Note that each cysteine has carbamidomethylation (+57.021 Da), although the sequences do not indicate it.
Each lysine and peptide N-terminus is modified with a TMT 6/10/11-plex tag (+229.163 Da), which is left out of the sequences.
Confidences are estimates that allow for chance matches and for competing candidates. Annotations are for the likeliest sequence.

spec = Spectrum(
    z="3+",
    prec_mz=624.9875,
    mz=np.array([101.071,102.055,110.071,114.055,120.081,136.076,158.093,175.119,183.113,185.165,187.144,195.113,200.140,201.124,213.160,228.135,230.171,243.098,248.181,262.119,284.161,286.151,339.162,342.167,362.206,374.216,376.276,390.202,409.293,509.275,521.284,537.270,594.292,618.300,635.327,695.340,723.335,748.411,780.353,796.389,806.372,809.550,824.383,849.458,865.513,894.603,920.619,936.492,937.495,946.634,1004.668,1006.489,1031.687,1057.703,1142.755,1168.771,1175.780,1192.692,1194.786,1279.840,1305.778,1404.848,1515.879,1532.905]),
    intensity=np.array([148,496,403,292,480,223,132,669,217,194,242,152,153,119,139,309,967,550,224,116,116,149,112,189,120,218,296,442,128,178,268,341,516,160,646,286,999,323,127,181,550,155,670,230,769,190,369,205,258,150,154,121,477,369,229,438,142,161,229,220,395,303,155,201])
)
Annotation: [(723.34, "b4"), (230.17, "cleaved tag"), (824.38, "b5"), (175.12, "y1"), (635.33, "y5"), (806.37, "b5-H2O"), (594.29, "b3"), (102.06, "immonium E"), (120.08, "immonium F"), (390.20, "b1"), (537.27, "b2"), (748.41, "y6"), (695.34, "a4"), (521.28, "y4"), (849.46, "y7"), (374.22, "y3"), (936.49, "y8"), (796.39, "a5"), (509.28, "a2"), (618.30, "y5-NH3"), (286.15, "y2-NH3"), (101.07, "immonium Q"), (158.09, "y1-NH3"), (1006.49, "b7-H2O"), (362.21, "a1")]
Suggested sequence: CFGETLSTLNFAQR
Reliability: almost certain
Mods: only the fixed ones | Matched intensity: 50% | Bonds covered: 12 of 13 | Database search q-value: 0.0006 | Protein match: Kinesin-like protein KIF15 (KIF15, Q9NS87) | Residues: 346-359 | Observed mass: 1871.941 Da

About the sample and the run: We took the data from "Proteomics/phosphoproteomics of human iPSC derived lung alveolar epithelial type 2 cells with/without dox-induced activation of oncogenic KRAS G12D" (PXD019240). Sample origin: Homo sapiens. The sample: strain: iPSC line with NKX2-1 GFP and SFTPC tdTomato reporters; material: iPSC-derived alveolar epithelial type 2 cells; genotype: doxycycline-inducible KRAS G12D in AAVS1; extract: whole proteome; tmt mix: doxycycline vs vehicle. Enzymatic digestion was performed using trypsin. Measurements were performed with Q Exactive HF-X as the instrument. Fragment m/z values are singly charged equivalents where a charge could be assigned, and as recorded otherwise.